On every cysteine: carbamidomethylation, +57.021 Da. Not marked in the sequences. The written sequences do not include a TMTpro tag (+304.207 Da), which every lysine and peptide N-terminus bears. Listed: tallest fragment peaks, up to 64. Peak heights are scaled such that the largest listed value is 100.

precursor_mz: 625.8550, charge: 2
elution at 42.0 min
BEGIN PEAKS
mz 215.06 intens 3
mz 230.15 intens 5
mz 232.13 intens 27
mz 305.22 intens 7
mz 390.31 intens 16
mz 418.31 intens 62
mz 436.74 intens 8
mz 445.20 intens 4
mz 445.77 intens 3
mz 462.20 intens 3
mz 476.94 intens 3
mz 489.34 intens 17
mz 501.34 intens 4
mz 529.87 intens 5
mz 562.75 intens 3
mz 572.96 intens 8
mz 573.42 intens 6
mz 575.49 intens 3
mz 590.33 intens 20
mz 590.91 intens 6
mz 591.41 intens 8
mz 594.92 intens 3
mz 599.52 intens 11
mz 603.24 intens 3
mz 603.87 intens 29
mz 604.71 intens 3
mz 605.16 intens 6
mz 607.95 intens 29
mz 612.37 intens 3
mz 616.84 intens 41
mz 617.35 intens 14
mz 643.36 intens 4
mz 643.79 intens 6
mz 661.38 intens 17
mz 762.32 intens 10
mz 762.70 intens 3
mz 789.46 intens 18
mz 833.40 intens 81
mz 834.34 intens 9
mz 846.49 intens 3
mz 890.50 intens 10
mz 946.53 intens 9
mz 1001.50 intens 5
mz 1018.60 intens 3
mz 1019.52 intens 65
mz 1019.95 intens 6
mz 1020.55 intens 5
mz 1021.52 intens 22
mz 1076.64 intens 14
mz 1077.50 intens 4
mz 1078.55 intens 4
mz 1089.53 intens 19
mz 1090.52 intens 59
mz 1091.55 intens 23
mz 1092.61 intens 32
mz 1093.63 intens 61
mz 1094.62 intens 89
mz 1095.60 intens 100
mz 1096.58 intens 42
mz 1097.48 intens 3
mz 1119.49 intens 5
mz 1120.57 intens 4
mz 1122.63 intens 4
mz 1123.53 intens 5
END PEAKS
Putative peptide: IATAQTEGR
Confidence: confident
Modifications: only the fixed ones | Elemental formula: C46[13C]7H92N14[15N]2O18 | Mass error: +0.3 ppm | Share of listed intensity explained: 39% | Cleavages seen: 6 of 8 | Source protein: Beta-lactamase (KY5_4029c, A0A291QC29) | Protein positions: 20-28 | Taxon: Streptomyces formicae | Measured neutral mass: 1249.695 Da | Residues whose order the peaks leave open: T3-Q5
Annotation:
- y2-NH3, 215.06
- y2, 232.13
- a1, 390.31
- b1, 418.31
- y4-NH3, 445.20
- y4, 462.20
- b2, 489.34
- y5 or b3, 590.33
- precursor-H2O^2, 616.84
- b4 or y6, 661.38
- y7, 762.32
- b5, 789.46
- y8, 833.40
- y8 isotope, 834.34
- b6, 890.50
- b7-H2O, 1001.50
- b7, 1019.52
- b8, 1076.64
- b8 isotope, 1077.50

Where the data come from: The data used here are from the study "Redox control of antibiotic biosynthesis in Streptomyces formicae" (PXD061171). This one is from Streptomyces formicae. Recorded for this sample: material: whole-cell biomass; medium: SFM agar; time: 5 days growth. Digest: trypsin. The peptide ions were fragmented by CID; the mass spectrometer was Orbitrap Eclipse. Fragment tolerance: 0.5 m/z.